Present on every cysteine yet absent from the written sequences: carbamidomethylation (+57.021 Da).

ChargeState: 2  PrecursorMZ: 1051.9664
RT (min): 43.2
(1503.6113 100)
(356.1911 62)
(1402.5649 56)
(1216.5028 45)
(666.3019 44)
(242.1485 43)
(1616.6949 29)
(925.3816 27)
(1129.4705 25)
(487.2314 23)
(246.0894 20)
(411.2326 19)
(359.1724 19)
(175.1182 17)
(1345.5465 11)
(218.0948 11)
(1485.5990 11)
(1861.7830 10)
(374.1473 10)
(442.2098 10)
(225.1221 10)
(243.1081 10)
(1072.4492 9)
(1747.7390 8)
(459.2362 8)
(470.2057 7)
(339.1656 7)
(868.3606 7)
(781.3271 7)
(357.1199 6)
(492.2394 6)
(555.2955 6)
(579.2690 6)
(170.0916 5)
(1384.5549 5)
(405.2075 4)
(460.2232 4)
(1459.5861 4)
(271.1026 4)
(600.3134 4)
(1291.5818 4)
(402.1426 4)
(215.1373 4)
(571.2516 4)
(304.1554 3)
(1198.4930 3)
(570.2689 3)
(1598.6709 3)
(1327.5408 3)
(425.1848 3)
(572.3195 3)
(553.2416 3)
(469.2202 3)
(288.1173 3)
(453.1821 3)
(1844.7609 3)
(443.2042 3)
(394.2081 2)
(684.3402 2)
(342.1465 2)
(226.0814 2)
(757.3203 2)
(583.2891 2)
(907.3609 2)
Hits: {"LQNMITGESGFGSDSSSTER": "secure"}
PTMs: none
Molecular formula: C84H135N25O36S
Calculated monoisotopic mass: 2101.9222 Da
Precursor error: -1.9 ppm
Cleavages seen: 17 of 19
Source protein: Uncharacterized protein (PTTT1_LOCUS30580, A0A8J9X5B4)
Residues: 128-147
Species: Phaeodactylum tricornutum
Precursor neutral mass: 2101.918 Da
Order taken from the database: L1-Q2, T18-E19
Interpreted peaks: 175.1182 [y1], 215.1373 [int. IT], 218.0948 [int. NM-CO], 225.1221 [b2-NH3], 242.1485 [b2], 243.1081 [int. QN], 246.0894 [int. NM], 288.1173 [int. TGE], 339.1656 [b3-NH3], 356.1911 [b3], 359.1724 [int. NMI], 374.1473 [int. QNM], 405.2075 [y3], 459.2362 [a4], 460.2232 [int. NMIT], 469.2202 [b4-H2O], 470.2057 [b4-NH3], 487.2314 [b4], 492.2394 [y4], 572.3195 [a5], 579.2690 [y5], 583.2891 [b5-NH3], 600.3134 [b5], 666.3019 [y6], 684.3402 [b6-NH3], 781.3271 [y7], 868.3606 [y8], 925.3816 [y9], 1072.4492 [y10], 1129.4705 [y11], 1198.4930 [y12-H2O], 1216.5028 [y12], 1327.5408 [y13-H2O], 1345.5465 [y13], 1384.5549 [y14-H2O], 1402.5649 [y14], 1485.5990 [y15-H2O], 1503.6113 [y15], 1616.6949 [y16], 1747.7390 [y17], 1844.7609 [y18-NH3], 1861.7830 [y18]

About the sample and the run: Species: Phaeodactylum tricornutum. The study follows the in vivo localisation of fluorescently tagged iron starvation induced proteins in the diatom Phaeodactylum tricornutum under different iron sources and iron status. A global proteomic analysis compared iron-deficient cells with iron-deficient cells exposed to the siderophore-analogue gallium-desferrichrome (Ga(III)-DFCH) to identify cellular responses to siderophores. Conditions of this sample: material: cells. Proteins were proteolysed with trypsin. Tandem mass spectra were obtained on Q Exactive Plus.